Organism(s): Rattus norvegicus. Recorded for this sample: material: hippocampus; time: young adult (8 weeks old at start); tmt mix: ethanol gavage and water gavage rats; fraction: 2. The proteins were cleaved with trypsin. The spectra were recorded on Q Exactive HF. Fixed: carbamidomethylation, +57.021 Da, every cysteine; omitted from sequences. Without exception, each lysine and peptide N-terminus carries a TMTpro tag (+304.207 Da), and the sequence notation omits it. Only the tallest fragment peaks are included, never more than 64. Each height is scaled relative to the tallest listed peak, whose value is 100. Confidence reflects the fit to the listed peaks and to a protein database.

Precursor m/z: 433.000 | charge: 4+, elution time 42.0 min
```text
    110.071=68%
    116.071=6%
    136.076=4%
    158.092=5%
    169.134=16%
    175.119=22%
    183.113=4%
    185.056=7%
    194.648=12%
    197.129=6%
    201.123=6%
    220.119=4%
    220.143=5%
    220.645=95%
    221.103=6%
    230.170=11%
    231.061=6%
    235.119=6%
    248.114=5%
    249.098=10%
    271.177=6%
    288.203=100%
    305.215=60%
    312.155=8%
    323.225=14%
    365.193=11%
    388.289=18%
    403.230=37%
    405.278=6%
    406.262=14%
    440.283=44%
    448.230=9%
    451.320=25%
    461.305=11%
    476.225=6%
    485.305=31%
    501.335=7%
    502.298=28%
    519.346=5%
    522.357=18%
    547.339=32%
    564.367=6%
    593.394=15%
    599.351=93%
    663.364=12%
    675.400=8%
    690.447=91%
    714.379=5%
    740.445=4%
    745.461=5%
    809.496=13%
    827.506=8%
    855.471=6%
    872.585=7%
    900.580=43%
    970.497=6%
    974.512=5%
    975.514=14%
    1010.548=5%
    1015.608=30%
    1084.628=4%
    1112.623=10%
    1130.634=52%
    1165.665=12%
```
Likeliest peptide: YKDDPVDLR 99%
Modified residues: only the fixed ones
Formula: C65[13C]14H127N15[15N]4O23
Monoisotopic mass: 1727.9703 Da
Bond coverage: 7 of 8
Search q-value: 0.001
Neutral mass: 1727.971 Da
Order not shown by the fragments: Y1-K2
Peak identities: 136.076 immonium Y; 158.092 y1-NH3; 175.119 y1; 271.177 y2-NH3; 288.203 y2; 305.215 intact tag; 312.155 int(DPV); 403.230 y3; 440.283 a1; 502.298 y4; 599.351 y5; 663.364 int(KDD); 714.379 y6; 872.585 a2; 900.580 b2; 1015.608 b3; 1112.623 b4-H2O; 1130.634 b4